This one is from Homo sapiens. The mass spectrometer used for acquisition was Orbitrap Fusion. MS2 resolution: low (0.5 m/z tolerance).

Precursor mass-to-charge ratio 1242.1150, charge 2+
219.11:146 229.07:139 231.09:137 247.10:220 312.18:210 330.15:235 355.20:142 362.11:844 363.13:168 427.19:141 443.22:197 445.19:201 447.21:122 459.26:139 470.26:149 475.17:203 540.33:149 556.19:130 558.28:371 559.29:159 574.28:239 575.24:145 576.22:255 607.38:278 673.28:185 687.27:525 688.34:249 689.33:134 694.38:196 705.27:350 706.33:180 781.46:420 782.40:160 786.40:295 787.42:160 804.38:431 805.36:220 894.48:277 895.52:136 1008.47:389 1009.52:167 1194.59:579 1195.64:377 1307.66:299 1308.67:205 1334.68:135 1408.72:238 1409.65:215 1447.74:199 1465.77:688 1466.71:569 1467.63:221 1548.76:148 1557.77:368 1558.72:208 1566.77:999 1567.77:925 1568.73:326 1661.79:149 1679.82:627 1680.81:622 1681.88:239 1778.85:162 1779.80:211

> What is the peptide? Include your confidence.
  DMDLTEVITGTLWNLSSHDSIK[Label:13C(6)15N(2)] (confidence 99%)

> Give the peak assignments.
219.11 is a2 | 229.07 is b2-H2O | 247.10 is b2 | 355.20 is y3 | 362.11 is b3 | 363.13 is b3 M+1 | 447.21 is a4 | 470.26 is y4 | 475.17 is b4 | 558.28 is b5-H2O | 559.29 is b5-H2O M+1 | 576.22 is b5 | 607.38 is y5 | 687.27 is b6-H2O | 688.34 is b6-H2O M+1 | 694.38 is y6 | 705.27 is b6 | 706.33 is b6 M+1 | 781.46 is y7 | 782.40 is y7 M+1 | 786.40 is b7-H2O | 787.42 is b7-H2O M+1 | 804.38 is b7 | 805.36 is b7 M+1 | 894.48 is y8 | 895.52 is y8 M+1 | 1008.47 is y9 | 1009.52 is y9 M+1 | 1194.59 is y10 | 1195.64 is y10 M+1 | 1307.66 is y11 | 1308.67 is y11 M+1 | 1408.72 is y12 | 1409.65 is y12 M+1 | 1447.74 is y13-H2O or a13 | 1465.77 is y13 | 1466.71 is y13 M+1 | 1548.76 is y14-H2O | 1566.77 is y14 | 1567.77 is y14 M+1 | 1661.79 is y15-H2O | 1679.82 is y15 | 1680.81 is y15 M+1 | 1778.85 is y16 | 1779.80 is y16 M+1

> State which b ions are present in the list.
b2, b3, b4, b5, b6 and b7.